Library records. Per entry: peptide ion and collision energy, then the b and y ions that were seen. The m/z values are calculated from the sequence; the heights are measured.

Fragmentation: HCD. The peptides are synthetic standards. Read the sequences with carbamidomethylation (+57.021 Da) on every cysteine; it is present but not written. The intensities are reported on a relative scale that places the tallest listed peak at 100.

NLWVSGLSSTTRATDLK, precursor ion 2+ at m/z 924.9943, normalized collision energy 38
147.113 ... 20 <y_1+> | 228.134 ... 61 <b_2+> | 260.197 ... 26 <y_2+> | 414.214 ... 100 <b_3+> | 513.282 ... 9 <b_4+> | 547.309 ... 3 <y_5+> | 668.857 ... 3 <y_13++> | 703.410 ... 2 <y_6+> |
718.391 ... 2 <y_14++> | 811.431 ... 3 <y_15++> | 905.505 ... 3 <y_8+> | 992.537 ... 13 <y_9+> | 1079.569 ... 38 <y_10+> | 1192.653 ... 10 <y_11+> | 1249.675 ... 29 <y_12+> | 1302.680 ... 2 <b_12+> |
1336.707 ... 87 <y_13+> | 1435.775 ... 32 <y_14+> | 1589.792 ... 8 <b_15+> | 1621.854 ... 6 <y_15+>

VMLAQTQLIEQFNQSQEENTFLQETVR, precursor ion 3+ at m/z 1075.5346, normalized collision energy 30
175.119 ... 35 <y_1+> | 231.116 ... 53 <b_2+> | 274.187 ... 19 <y_2+> | 344.200 ... 37 <b_3+> | 375.235 ... 46 <y_3+> | 415.237 ... 18 <b_4+> | 504.278 ... 70 <y_4+> | 543.296 ... 10 <b_5+> |
632.336 ... 92 <y_5+> | 745.420 ... 100 <y_6+> | 772.402 ... 9 <b_7+> | 885.486 ... 42 <b_8+> | 892.489 ... 72 <y_7+> | 993.536 ... 51 <y_8+> | 998.570 ... 17 <b_9+> | 1107.579 ... 63 <y_9+> |
1236.622 ... 55 <y_10+> | 1365.664 ... 45 <y_11+> | 1493.723 ... 21 <y_12+> | 1580.755 ... 32 <y_13+> | 1822.857 ... 5 <y_15+>

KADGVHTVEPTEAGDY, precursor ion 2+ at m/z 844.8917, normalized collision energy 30
182.081 ... 32 <y_1+> | 200.139 ... 3 <b_2+> | 297.108 ... 28 <y_2+> | 315.166 ... 9 <b_3+> | 354.130 ... 8 <y_3+> | 404.719 ... 3 <b_8++> | 425.167 ... 13 <y_4+> | 469.241 ... 13 <b_9++> |
471.256 ... 14 <b_5+> | 517.767 ... 9 <b_10++> | 554.209 ... 5 <y_5+> | 568.291 ... 15 <b_11++> | 608.315 ... 21 <b_6+> | 632.812 ... 42 <b_12++> | 655.257 ... 3 <y_6+> | 668.331 ... 36 <b_13++> |
696.841 ... 14 <b_14++> | 709.363 ... 11 <b_7+> | 752.310 ... 46 <y_7+> | 754.355 ... 44 <b_15++> | 808.431 ... 43 <b_8+> | 881.352 ... 8 <y_8+> | 937.474 ... 100 <b_9+> | 1034.526 ... 2 <b_10+> |
1135.574 ... 11 <b_11+> | 1218.527 ... 4 <y_11+> | 1264.617 ... 13 <b_12+> | 1335.654 ... 6 <b_13+> | 1392.675 ... 3 <b_14+>

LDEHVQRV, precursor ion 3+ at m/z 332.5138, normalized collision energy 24
229.118 ... 1 <b_2+> | 274.187 ... 2 <y_2+> | 319.690 ... 25 <y_5++> | 384.212 ... 10 <y_6++> | 402.246 ... 12 <y_3+> | 441.725 ... 100 <y_7++> | 501.314 ... 15 <y_4+> | 638.373 ... 4 <y_5+>

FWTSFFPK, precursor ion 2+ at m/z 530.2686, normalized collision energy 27
147.113 ... 2 <y_1+> | 244.166 ... 30 <y_2+> | 334.155 ... 35 <b_2+> | 391.234 ... 7 <y_3+> | 435.203 ... 2 <b_3+> | 456.734 ... 5 <y_7++> | 538.302 ... 4 <y_4+> | 625.334 ... 15 <y_5+> |
669.303 ... 2 <b_5+> | 726.382 ... 100 <y_6+> | 912.461 ... 19 <y_7+>

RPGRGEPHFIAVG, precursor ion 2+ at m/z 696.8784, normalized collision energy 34
175.108 ... 3 <y_2+> | 254.161 ... 9 <b_2+> | 327.178 ... 4 <b_6++> | 444.233 ... 55 <b_8++> | 467.284 ... 4 <b_4+> | 517.768 ... 99 <b_9++> | 524.305 ... 9 <b_5+> | 574.310 ... 69 <b_10++> |
609.828 ... 100 <b_11++> | 643.356 ... 3 <y_6+> | 653.348 ... 18 <b_6+> | 659.362 ... 24 <b_12++> | 740.409 ... 13 <y_7+> | 887.459 ... 5 <b_8+> | 1139.596 ... 6 <y_11+> | 1236.648 ... 23 <y_12+>

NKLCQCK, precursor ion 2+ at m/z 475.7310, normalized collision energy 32
147.113 ... 17 <y_1+> | 243.145 ... 17 <b_2+> | 307.143 ... 24 <y_2+> | 356.229 ... 12 <b_3+> | 418.710 ... 32 <y_6++> | 435.202 ... 12 <y_3+> | 595.233 ... 64 <y_4+> | 708.317 ... 100 <y_5+>

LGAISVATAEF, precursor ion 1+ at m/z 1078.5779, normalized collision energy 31
171.113 ... 21 <b_2+> | 242.150 ... 100 <b_3+> | 295.129 ... 15 <y_2+> | 355.234 ... 42 <b_4+> | 366.166 ... 9 <y_3+> | 442.266 ... 39 <b_5+> | 538.251 ... 6 <y_5+> | 541.334 ... 21 <b_6+> |
612.372 ... 21 <b_7+> | 713.419 ... 12 <b_8+> | 784.456 ... 12 <b_9+> | 913.499 ... 6 <b_10+>